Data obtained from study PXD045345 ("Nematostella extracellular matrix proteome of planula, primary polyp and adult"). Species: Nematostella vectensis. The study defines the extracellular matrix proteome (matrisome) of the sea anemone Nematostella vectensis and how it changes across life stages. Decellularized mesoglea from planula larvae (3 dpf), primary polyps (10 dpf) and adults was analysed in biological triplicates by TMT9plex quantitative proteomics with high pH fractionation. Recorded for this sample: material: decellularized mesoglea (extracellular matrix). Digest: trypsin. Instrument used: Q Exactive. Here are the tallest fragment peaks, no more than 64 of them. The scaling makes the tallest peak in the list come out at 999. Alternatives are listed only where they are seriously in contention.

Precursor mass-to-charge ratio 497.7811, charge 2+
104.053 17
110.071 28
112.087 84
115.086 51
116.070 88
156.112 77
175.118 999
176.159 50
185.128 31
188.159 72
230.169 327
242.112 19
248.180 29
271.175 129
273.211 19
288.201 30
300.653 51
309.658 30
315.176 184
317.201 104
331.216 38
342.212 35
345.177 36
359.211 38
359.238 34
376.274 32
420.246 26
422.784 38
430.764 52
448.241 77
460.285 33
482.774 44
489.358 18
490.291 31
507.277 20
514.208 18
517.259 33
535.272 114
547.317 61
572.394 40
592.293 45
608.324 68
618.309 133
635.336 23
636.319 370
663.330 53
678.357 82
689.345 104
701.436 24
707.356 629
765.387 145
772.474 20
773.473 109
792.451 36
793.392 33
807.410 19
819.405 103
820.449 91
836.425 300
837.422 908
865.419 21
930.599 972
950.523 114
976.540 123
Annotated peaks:
175.118	y1
707.356	b5
636.319	b4
230.169	cleaved tag
618.309	b4-H2O
271.175	y2-NH3
535.272	b3
317.201	b1
689.345	b5-H2O
112.087	imm(R-NH3)
678.357	y6
448.241	b2
608.324	a4
547.317	y5
342.212	y3-NH3
359.238	y3
460.285	y4
517.259	b3-H2O
185.128	internal AI
288.201	y2
420.246	a2
507.277	a3
104.053	imm(M)
Best match: (+229.16)-SMSTAIR (confidence 99%)
Molecular formula: C38[13C]4H76N11[15N]O13S | Share of listed intensity explained: 46% | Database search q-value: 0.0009 | Protein match: Cation-transporting P-type ATPase N-terminal domain-containing protein (NEMVEDRAFT_v1g166011, A7S3I0) | Protein positions: 553-559 | Taxon: Nematostella vectensis | Order not shown by the fragments: none